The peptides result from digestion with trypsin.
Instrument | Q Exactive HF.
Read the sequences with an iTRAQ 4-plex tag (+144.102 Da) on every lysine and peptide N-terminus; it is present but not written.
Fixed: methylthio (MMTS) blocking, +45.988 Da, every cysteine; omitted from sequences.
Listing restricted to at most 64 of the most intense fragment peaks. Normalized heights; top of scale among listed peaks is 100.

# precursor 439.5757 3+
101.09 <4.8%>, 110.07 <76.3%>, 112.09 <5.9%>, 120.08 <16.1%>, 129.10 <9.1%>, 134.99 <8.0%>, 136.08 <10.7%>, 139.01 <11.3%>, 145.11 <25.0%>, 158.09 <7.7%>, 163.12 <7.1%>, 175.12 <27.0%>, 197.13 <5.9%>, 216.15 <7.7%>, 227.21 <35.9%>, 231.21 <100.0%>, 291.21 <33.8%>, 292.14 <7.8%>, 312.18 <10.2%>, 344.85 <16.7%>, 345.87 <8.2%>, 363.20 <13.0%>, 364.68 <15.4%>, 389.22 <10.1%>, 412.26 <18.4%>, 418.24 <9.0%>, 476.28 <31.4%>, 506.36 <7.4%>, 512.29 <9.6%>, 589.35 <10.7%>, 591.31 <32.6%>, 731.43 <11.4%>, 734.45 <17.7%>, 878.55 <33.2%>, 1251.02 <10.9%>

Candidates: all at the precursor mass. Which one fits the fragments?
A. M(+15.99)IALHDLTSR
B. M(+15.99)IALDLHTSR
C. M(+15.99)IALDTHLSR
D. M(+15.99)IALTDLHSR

Option: A; peptide: M(+15.99)IALHDLTSR.

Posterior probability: 0.99
Peak identities:
y1 175.12
y3 363.20
y4 476.28
y5 591.31
y6^2+ 364.68
b1 292.14
b4 589.35
y1-NH3 158.09
b3-CH4SO 412.26
p-CH4SO^3+ 418.24
Imm-H 110.07
Imm-R-NH3 112.09
whole tag 145.11